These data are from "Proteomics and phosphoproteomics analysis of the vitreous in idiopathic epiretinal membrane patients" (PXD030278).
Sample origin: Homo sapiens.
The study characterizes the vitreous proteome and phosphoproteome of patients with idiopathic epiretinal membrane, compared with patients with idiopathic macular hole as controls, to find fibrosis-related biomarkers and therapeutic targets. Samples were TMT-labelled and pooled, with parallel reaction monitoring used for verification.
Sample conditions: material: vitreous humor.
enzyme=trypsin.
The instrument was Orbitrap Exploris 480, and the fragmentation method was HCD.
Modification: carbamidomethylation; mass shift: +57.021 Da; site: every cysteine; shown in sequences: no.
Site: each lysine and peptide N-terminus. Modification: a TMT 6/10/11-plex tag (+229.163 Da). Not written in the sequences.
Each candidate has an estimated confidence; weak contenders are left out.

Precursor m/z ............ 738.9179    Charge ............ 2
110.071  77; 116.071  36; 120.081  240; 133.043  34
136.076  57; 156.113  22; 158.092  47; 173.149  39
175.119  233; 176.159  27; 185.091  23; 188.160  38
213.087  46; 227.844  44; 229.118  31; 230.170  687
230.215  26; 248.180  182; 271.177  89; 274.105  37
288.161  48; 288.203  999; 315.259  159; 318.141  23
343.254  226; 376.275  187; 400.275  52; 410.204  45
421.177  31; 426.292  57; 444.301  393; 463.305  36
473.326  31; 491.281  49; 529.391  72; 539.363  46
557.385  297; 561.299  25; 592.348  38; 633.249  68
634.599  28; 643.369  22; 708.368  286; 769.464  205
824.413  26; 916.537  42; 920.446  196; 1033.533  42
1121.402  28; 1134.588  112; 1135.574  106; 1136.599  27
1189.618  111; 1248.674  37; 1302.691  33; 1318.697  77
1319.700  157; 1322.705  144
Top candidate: ITLPDFTGDLR (confident, 99%)
Formula: C64[13C]4H110N15[15N]O20
Mass error: +1.7 ppm
From protein: Lipopolysaccharide-binding protein (LBP, P18428)
Position in protein: 57-67
Order not shown by the fragments: P4-D5, T7-D9
Fragment assignments:
immonium F: 120.081
y1-NH3: 158.092
y1: 175.119
int(PD-CO): 185.091
int(PD): 213.087
int(DL): 229.118
cleaved tag: 230.170
y2-NH3: 271.177
int(TGD): 274.105
y2: 288.203
a1: 315.259
b1: 343.254
b2-H2O: 426.292
b2: 444.301
a3: 529.391
b3: 557.385
y5: 561.299
int(PDFTGD): 633.249
y6: 708.368
b5: 769.464
b6: 916.537
y8: 920.446
y9: 1033.533
y10: 1134.588
b9: 1189.618